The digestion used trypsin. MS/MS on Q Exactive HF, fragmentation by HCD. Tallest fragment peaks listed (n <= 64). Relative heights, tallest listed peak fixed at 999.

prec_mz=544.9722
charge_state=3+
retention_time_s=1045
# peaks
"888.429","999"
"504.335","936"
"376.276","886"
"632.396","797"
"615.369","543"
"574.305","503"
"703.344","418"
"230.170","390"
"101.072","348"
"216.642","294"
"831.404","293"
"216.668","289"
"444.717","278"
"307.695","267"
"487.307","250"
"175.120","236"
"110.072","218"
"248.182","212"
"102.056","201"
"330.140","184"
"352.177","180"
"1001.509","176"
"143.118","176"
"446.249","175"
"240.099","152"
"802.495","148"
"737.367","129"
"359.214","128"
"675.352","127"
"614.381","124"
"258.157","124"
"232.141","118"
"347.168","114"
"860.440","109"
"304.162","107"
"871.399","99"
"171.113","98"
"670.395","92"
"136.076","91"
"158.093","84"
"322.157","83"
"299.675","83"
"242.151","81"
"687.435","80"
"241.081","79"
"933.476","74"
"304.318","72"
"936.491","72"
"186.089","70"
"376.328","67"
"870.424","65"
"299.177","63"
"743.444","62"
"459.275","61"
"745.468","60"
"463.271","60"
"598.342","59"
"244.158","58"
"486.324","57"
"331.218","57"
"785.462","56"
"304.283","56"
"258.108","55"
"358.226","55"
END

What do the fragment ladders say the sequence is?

The neutral mass is 1631.895 Da for the 3+ precursor at m/z 544.9722.

Beginning at water plus a proton (19.018), read the y ions from the C-terminus:
y1 376.276: +357.258 = K(+229.16)
y2 504.335: +128.059 = Q
y3 632.396: +128.061 = Q
y4 745.468: +113.072 = L/I
y5 802.495: +57.027 = G
Final y -> MH+: 830.41 = a stretch that the mass alone does not identify

The b series is read from the N-terminus and starts from a proton (1.007):
b1 359.214: +358.207 = E with the terminal +229.16
b2 446.249: +87.035 = S
b3 574.305: +128.056 = Q
b4 703.344: +129.039 = E
b5 831.404: +128.060 = Q
b6 888.429: +57.025 = G
b7 1001.509: +113.080 = L/I
Going from the last b ion to the whole peptide (MH+ minus water): 613.38 = a stretch that the mass alone does not identify

Answer: the peptide is [TMT6plex]-ESQEQGLQQK[TMT6plex], with calculated mass 1631.888 Da. The masses do not tell L from I, so that choice is not read from the ladders.

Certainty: 99%
Ion assignments: 888.429 b6; 504.335 y2; 376.276 y1; 632.396 y3; 615.369 y3-NH3; 574.305 b3; 703.344 b4; 230.170 tag ion; 101.072 immonium Q; 831.404 b5; 487.307 y2-NH3; 102.056 immonium E; 1001.509 b7; 143.118 int. GL-CO; 446.249 b2; 240.099 int. QE-H2O; 802.495 y5; 359.214 b1; 675.352 a4; 614.381 y3-H2O; 871.399 b6-NH3; 171.113 int. GL; 158.093 int. QG-CO; 242.151 int. LQ; 186.089 int. QG; 870.424 b6-H2O; 745.468 y4; 244.158 y2-NH3++; 486.324 y2-H2O; 331.218 a1; 785.462 y5-NH3; 258.108 int. QE